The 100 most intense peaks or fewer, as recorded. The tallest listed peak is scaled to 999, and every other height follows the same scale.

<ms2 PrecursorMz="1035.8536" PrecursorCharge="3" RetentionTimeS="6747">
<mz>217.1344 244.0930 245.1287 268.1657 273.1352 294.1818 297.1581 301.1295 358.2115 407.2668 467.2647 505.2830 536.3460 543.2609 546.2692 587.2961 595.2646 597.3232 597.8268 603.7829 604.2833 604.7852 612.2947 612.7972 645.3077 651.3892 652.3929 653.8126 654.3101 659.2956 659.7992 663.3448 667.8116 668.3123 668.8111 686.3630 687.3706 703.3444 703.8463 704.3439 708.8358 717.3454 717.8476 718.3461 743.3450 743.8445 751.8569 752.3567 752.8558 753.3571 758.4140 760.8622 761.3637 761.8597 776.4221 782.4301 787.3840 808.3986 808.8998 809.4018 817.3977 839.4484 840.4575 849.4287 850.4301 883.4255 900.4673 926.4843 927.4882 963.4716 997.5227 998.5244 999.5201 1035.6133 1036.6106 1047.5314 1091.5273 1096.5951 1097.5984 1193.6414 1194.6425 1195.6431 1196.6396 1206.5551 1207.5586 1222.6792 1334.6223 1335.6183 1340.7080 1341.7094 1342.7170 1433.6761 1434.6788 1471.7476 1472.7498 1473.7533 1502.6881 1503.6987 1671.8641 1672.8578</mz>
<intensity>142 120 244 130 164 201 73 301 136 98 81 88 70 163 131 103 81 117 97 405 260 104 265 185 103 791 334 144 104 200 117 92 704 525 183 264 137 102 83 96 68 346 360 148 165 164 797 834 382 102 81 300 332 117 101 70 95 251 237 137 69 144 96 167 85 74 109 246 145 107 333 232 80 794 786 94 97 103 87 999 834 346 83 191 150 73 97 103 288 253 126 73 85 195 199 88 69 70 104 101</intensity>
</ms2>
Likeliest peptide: HYTK[Carboxymethyl]VYNQDQVSIMFPVASGMPFIFK
Probability: 30%
Not ruled out: something else, probability 70%
Interpreted peaks: 217.1344 = int. FP-CO; 244.0930 = int. QD; 245.1287 = int. FP; 268.1657 = int. PVA; 273.1352 = a2; 294.1818 = y2; 301.1295 = b2; 358.2115 = int. PFI; 407.2668 = y3; 505.2830 = int. PFIF; 543.2609 = int. PVASGM; 595.2646 = b9-H2O 2+; 597.3232 = y11 2+; 597.8268 = y11 2+ isotope; 651.3892 = y5; 652.3929 = y5 isotope; 659.2956 = b10-H2O 2+; 659.7992 = b10-H2O 2+ isotope; 708.8358 = b11-H2O 2+; 717.8476 = b11 2+; 718.3461 = b11 2+ isotope; 752.3567 = b12-H2O 2+; 752.8558 = b12-H2O 2+ isotope; 753.3571 = b12-H2O 2+ 2nd isotope; 761.3637 = b12 2+; 761.8597 = b12 2+ isotope; 782.4301 = y6; 839.4484 = y7; 840.4575 = y7 isotope; 883.4255 = b14 2+; 926.4843 = y8; 927.4882 = y8 isotope; 997.5227 = y9; 998.5244 = y9 isotope; 999.5201 = y9 2nd isotope; 1096.5951 = y10; 1097.5984 = y10 isotope; 1193.6414 = y11; 1194.6425 = y11 isotope; 1195.6431 = y11 2nd isotope; 1196.6396 = y11 3rd isotope; 1335.6183 = b10; 1340.7080 = y12; 1341.7094 = y12 isotope; 1342.7170 = y12 2nd isotope; 1434.6788 = b11; 1471.7476 = y13; 1472.7498 = y13 isotope; 1473.7533 = y13 2nd isotope; 1503.6987 = b12-H2O; 1671.8641 = y15; 1672.8578 = y15 isotope

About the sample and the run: Derived from Bombyx mori. Recorded for this sample: material: whole animal; time: egg, freshly laid (white); stage: egg. The proteins had been digested by trypsin. Instrument: Orbitrap Exploris 480; fragmentation: HCD.